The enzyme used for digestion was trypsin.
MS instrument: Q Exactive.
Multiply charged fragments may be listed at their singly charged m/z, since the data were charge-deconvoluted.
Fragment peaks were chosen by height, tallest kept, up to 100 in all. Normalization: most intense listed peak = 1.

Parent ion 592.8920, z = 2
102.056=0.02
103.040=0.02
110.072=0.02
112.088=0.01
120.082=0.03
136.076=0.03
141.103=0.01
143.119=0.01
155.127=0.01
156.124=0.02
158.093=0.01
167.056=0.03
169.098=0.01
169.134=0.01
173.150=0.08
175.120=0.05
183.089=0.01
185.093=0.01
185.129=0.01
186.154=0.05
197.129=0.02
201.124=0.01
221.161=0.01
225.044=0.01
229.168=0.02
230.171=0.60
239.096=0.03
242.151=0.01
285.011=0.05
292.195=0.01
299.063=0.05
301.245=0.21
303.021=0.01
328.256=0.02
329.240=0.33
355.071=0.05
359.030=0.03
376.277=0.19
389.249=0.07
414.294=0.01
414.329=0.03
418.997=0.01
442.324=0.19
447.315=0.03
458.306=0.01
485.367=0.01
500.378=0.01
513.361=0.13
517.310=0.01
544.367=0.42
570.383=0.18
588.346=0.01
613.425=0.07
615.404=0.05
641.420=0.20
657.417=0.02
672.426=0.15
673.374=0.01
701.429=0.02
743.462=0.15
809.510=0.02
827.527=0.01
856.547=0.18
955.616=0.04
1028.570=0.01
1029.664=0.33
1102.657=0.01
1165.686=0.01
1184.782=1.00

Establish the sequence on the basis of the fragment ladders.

Precursor m/z 592.8920, charge 2+, neutral mass 1183.769 Da.

We read the y series from the C-terminus, starting from water plus a proton (19.018):
y1 376.277: +357.259 = K(+229.16)
y2 447.315: +71.038 = A
y3 544.367: +97.052 = P
y4 672.426: +128.059 = Q
y5 743.462: +71.036 = A
y6 856.547: +113.085 = L/I
Last y -> MH+ (whole peptide): 328.23 = V with the terminal +229.16

Take a proton (1.007) as the start and read the b series from the N-terminus:
b1 329.240: +328.233 = V with the terminal +229.16
b2 442.324: +113.084 = L/I
b3 513.361: +71.037 = A
b4 641.420: +128.059 = Q
b6 809.510: +168.090 = tentatively A + P, order unknown
Delta (MH+ - H2O - last b): 357.26 = K(+229.16)

The matched peptide is [TMT6plex]-VIAQPAK[TMT6plex], calculated mass 1183.769 Da. Telling L from I takes more than these masses.

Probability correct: 99%
Fragment ions:
- 141.103: int PA-CO
- 169.098: int PA
- 185.129: int IA
- 230.171: whole tag
- 301.245: a1
- 329.240: b1
- 376.277: y1
- 414.329: a2
- 442.324: b2
- 447.315: y2
- 485.367: a3
- 513.361: b3
- 544.367: y3
- 613.425: a4
- 641.420: b4
- 672.426: y4
- 743.462: y5
- 809.510: b6
- 856.547: y6
- 1184.782: parent